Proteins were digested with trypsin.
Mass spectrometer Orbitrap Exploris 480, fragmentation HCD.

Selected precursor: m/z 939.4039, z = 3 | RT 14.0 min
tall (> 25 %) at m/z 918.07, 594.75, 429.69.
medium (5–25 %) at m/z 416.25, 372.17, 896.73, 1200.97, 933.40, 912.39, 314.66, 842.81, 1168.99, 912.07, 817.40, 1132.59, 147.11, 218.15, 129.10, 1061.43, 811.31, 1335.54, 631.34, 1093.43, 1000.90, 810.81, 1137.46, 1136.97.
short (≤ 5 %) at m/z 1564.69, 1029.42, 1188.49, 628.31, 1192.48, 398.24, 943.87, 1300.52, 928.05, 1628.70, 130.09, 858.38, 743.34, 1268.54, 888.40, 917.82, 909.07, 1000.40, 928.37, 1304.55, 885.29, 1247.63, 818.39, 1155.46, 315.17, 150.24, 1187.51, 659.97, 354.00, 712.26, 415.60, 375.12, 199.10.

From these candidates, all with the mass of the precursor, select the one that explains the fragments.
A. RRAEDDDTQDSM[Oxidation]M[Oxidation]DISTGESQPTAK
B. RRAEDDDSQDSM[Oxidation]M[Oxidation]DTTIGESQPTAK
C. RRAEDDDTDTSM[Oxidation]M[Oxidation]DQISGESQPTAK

(B)

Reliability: 0.99
Interpreted peaks:
| m/z | ion |
|---|---|
| 147.11 | y1 |
| 218.15 | y2 |
| 416.25 | y4 |
| 631.34 | y6 |
| 817.40 | y8 |
| 1132.59 | y11 |
| 1247.63 | y12 |
| 1628.70 | y15 |
| 628.31 | b5 |
| 314.66 | b5++ |
| 743.34 | b6 |
| 372.17 | b6++ |
| 858.38 | b7 |
| 429.69 | b7++ |
| 1188.49 | b10 |
| 594.75 | b10++ |
| 842.81 | b14++ |
| 943.87 | b16++ |
| 1000.40 | b17++ |
| 1093.43 | b19++ |
| 1200.97 | b21++ |
| 1335.54 | b24++ |
| 129.10 | y1-H2O |
| 130.09 | y1-NH3 |
| 398.24 | y4-H2O |
| 928.37 | b8-NH3 |
| 1192.48 | b21-NH3++ |
| 918.07 | precursor-CH4SO+++ |
| 933.40 | precursor-H2O+++ |
| 199.10 | internal PT |
| 1000.90 | b17++ 13C |